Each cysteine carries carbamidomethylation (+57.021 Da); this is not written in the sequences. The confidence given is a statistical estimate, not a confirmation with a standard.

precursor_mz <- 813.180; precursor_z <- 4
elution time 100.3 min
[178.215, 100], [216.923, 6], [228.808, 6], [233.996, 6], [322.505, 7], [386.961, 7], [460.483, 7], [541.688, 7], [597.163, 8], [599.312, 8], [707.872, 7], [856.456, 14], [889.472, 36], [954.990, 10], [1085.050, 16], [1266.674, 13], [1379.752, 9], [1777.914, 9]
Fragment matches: 889.472: y13++ | 856.456: b8 | 1266.674: y8 | 954.990: y14++ | 1379.752: y9
Sequence: LNSNTQVVLLSATMPSDVLEVTK[GG]K[GG]FMR
Certainty: 0.30

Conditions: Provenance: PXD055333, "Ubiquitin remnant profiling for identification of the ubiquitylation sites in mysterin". In terms of species, the sample is from Homo sapiens. Sample details: strain: HEK293T; material: cells; extract: K-ε-GG ubiquitin remnant peptide enrichment. The peptides result from digestion with trypsin. Peptides were fragmented with HCD and the spectra were recorded on Orbitrap Fusion Lumos.